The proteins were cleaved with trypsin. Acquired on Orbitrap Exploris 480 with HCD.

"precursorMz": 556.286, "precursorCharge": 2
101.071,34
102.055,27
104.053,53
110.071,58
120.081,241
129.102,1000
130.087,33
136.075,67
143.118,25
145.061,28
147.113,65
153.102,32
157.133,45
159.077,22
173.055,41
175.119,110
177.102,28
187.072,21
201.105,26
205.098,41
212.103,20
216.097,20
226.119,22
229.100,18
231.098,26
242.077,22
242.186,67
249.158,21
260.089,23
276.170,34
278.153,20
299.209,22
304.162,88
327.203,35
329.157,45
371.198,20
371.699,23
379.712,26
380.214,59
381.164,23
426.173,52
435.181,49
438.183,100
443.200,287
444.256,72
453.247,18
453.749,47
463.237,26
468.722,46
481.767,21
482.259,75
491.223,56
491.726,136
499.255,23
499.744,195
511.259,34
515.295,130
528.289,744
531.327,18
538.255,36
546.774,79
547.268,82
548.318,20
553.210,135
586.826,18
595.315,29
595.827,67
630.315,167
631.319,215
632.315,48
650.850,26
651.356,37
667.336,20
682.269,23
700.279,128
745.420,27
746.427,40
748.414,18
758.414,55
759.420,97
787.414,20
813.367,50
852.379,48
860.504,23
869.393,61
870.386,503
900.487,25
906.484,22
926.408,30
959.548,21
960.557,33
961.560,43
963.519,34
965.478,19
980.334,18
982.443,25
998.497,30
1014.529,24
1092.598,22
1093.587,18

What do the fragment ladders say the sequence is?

The 2+ precursor ion, m/z 556.286, has neutral mass 1110.557 Da.

y-ion ladder, read starting at the C-terminus, from H2O plus a proton (19.018):
y1 147.113: +128.095 = K
y2 278.153: +131.040 = M
y3 381.164: +103.011 = C
y4 438.183: +57.019 = G
y5 553.210: +115.027 = a mass that would fit D
y6 700.279: +147.069 = F
y7 813.367: +113.088 = L/I
y8 870.386: +57.019 = G
Beyond the last y ion, up to the whole peptide (MH+): 241.18 = perhaps K + L/I (order unknown)

b series, N-terminal end first, starting from the mass of a proton (1.007):
b2 242.186: +241.179 = perhaps K + L/I (order unknown)
b3 299.209: +57.023 = G

Reading, N- to C-terminus: [gap 241.179]GLF[gap 115.027]GCMK (unresolved stretches are given as masses). L = Leu or Ile.

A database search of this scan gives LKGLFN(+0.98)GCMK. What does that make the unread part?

241.179 = LK (calculated 241.179)
115.027 = N(+0.98) (calculated 115.027)
Calculated mass 1110.557 Da; observed 1110.557 Da.

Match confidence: 99%
Assigned peaks: Imm-M 104.053; Imm-F 120.081; y1-H2O 129.102; y1-NH3 130.087; y1 147.113; b2 242.186; y2 278.153; b3 299.209; y3 381.164; y4 438.183; y9-NH3 2+ 491.223; y9 2+ 499.744; y5 553.210; y6 700.279; y7 813.367; y8 870.386